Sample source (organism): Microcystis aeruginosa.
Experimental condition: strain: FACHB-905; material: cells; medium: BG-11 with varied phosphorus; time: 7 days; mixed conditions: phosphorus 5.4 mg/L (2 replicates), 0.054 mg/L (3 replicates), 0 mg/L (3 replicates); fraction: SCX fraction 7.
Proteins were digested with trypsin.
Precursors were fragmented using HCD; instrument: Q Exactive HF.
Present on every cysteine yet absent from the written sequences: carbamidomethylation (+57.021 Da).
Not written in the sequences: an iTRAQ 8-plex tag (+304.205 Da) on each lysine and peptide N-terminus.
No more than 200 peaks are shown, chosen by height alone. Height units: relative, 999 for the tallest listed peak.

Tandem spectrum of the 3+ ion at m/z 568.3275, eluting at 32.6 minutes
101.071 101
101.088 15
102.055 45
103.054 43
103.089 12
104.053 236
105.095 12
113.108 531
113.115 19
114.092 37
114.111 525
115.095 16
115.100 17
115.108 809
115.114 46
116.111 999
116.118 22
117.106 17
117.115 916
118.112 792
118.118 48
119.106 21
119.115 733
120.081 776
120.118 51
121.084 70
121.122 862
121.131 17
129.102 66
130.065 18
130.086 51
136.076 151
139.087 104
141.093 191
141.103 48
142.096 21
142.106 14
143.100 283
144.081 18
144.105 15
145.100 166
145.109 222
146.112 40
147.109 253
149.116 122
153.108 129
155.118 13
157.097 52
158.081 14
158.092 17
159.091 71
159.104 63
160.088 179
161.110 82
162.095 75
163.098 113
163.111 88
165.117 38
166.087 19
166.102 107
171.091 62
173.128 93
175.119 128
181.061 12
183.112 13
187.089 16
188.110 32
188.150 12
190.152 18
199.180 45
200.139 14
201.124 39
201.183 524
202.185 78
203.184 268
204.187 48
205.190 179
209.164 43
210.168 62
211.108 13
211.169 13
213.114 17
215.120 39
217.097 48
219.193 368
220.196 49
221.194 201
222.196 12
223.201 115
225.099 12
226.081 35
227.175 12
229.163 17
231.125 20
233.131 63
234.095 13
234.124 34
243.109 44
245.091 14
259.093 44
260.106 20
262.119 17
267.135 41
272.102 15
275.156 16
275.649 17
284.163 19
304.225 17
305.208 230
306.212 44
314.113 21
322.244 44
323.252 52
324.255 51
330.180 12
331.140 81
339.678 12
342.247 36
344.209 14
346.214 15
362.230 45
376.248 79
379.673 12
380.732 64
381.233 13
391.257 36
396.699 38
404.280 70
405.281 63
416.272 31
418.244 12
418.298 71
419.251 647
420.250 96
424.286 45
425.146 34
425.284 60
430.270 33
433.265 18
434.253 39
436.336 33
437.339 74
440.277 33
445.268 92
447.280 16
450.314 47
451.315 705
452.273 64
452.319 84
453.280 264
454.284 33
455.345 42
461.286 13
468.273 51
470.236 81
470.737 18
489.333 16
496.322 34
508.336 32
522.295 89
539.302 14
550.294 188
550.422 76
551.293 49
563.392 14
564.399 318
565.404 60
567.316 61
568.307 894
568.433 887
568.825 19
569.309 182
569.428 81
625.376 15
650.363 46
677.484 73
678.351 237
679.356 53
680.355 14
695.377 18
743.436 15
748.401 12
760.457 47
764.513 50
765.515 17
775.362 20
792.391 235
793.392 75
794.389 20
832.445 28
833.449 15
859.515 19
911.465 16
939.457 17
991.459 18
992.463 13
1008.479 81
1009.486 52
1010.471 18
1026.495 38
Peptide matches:
1) NMQNFSLLK (almost certain)
Cleavages seen: 8 of 8
Organism: Microcystis aeruginosa
Measured neutral mass: 1701.961 Da
Residues the ladder does not order: none
What each peak is:
101.071	imm Q
104.053	imm M
113.108	reporter
113.115	reporter
114.111	reporter
115.108	reporter
115.114	reporter
116.111	reporter
116.118	reporter
117.106	reporter
117.115	reporter
118.112	reporter
118.118	reporter
119.106	reporter
119.115	reporter
120.118	reporter
121.122	reporter
305.208	tag ion
306.212	tag ion+i
391.257	a1
419.251	b1
451.315	y1
452.319	y1+i
522.295	a2
550.294	b2
551.293	b2+i
564.399	y2
565.404	y2+i
650.363	a3
677.484	y3
678.351	b3
679.356	b3+i
680.355	b3+2i
764.513	y4
765.515	y4+i
775.362	b4-NH3
792.391	b4
793.392	b4+i
794.389	b4+2i
911.465	a5
939.457	b5
1008.479	b6-H2O
1009.486	b6-H2O+i
1026.495	b6